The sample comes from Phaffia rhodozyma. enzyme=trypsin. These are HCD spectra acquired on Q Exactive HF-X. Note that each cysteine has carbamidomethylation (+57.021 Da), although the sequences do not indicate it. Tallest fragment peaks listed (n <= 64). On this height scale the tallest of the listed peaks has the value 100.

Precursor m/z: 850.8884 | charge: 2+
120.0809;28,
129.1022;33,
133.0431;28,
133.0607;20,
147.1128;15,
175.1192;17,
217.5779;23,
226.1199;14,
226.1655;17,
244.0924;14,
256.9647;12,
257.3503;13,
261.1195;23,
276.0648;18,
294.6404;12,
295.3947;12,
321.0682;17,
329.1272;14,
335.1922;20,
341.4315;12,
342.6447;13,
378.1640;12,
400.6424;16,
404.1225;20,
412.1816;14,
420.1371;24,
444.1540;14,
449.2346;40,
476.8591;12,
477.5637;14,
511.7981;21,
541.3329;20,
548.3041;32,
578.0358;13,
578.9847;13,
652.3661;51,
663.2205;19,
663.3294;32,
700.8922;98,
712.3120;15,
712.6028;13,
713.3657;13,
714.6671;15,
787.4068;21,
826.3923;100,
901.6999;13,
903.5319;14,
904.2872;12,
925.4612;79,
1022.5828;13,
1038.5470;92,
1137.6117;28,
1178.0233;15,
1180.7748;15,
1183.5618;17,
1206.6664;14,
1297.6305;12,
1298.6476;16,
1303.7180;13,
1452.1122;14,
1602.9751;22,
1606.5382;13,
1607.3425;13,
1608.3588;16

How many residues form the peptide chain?
The peptide has 15 residues.

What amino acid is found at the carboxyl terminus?
Lysine, symbol K.

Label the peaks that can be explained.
{"y1": 147.1128, "y3": 335.1922, "y4": 449.2346, "y5": 548.3041, "y6": 663.3294, "y7": 826.3923, "y8": 925.4612, "y9": 1038.5470, "y10": 1137.6117, "b3": 244.0924, "b4": 404.1225, "b6": 663.2205, "y1-H2O": 129.1022, "internal VYD": 378.1640, "internal CCV": 420.1371, "immonium C(cam)": 133.0431}

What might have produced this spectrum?
GADCCVLVYDVNSTK
Confidence in the match: high

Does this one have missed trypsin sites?
Zero missed sites.

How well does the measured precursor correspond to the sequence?
That is an error of +4.5 ppm, since the calculated m/z is 850.8846.

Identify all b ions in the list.
b3, b4 and b6.

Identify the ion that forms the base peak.
The annotation at m/z 826.3923 is y7, which stands for the last 7 residues (YDVNSTK), charge 1+.